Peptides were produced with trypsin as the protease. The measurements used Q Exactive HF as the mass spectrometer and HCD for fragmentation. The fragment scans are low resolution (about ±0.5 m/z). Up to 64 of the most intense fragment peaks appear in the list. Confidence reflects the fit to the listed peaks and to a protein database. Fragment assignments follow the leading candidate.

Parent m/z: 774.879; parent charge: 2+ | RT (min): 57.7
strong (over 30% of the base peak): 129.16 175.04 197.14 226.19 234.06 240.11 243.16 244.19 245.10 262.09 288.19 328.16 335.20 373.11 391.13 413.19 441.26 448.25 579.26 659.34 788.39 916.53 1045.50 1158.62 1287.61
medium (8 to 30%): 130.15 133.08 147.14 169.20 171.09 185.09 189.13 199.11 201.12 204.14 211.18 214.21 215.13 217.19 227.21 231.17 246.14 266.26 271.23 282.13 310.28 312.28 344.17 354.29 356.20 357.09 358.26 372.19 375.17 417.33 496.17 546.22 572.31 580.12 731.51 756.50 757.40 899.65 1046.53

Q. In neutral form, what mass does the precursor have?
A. 1547.743 Da = 2 × (m/z − 1.00728).

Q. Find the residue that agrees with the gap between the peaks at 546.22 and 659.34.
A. Gap: 113.12 | Match: leucine or isoleucine (L/I) | Residue mass: 113.08

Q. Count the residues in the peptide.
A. 12 residues long.

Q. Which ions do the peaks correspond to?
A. 1045.50 [y8+]; 916.53 [y7+]; 788.39 [y6+]; 175.04 [y1+]; 1158.62 [y9+]; 288.19 [y2+]; 659.34 [y5+]; 391.13 [b3+]; 373.11 [b3-H2O+]; 1287.61 [y10+]; 262.09 [b2+]; 234.06 [a2+]; 417.33 [y3+]; 546.22 [y4+]; 271.23 [y2-NH3+]; 133.08 [a1+]; 1046.53 [y8+ isotope]

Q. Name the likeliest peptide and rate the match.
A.
- C(cam)TELEKEIEELR (confidence 99%)

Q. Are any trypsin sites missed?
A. The enzyme failed to cut after K6, giving a count of 1.

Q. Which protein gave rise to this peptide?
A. GRIP and coiled-coil domain-containing protein 2 (GCC2, Q8IWJ2), residues 48 to 59.